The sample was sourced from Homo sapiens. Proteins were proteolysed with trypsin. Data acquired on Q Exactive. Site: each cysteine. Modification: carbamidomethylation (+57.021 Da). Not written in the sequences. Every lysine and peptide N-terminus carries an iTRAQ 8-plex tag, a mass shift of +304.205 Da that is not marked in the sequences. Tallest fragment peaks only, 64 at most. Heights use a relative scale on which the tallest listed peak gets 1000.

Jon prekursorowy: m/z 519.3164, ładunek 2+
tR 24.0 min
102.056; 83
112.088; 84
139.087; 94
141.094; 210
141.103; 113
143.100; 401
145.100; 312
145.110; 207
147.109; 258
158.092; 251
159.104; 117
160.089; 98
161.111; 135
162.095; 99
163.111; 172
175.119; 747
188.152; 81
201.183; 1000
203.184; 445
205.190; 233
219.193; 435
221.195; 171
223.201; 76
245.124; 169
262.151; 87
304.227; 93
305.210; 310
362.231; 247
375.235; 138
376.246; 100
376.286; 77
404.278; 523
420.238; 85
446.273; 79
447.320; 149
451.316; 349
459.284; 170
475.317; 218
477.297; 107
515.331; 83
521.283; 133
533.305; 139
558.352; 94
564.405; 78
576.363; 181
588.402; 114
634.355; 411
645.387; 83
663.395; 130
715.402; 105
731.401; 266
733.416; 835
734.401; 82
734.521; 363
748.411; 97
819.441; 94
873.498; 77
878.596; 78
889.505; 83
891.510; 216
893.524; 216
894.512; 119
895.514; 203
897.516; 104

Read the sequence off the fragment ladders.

For precursor m/z 519.3164 and charge 2+: neutral mass 1036.618 Da.

y-ion ladder, read starting at the C-terminus, from H2O plus a proton (19.018):
y1 175.119: +156.101 = R
y2 262.151: +87.032 = S
y3 375.235: +113.084 = L/I
y4 446.273: +71.038 = A
y5 533.305: +87.032 = S
y6 634.355: +101.050 = T
From the final y ion to the whole peptide (MH+): 403.27 = V with the terminal +304.21

Series: b; read from: N-terminus; start: a proton (1.007):
b1 404.278: +403.271 = V with the terminal +304.21
b 663.395: +259.117 = a gap (could be C(+57.02) + V, or M + Q, in either order)
Subtracting water and the last b ion from MH+: 356.22 = a gap, left open

Spectrum assigned to VTSALSR (calc. 1036.618 Da). These steps cannot tell L from I.

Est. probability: 99%
Annotated peaks:
mz,ion
112.088,immonium R-NH3
158.092,y1-NH3
175.119,y1
245.124,y2-NH3
262.151,y2
375.235,y3
376.286,a1
404.278,b1
446.273,y4
533.305,y5
634.355,y6
645.387,b4-H2O
663.395,b4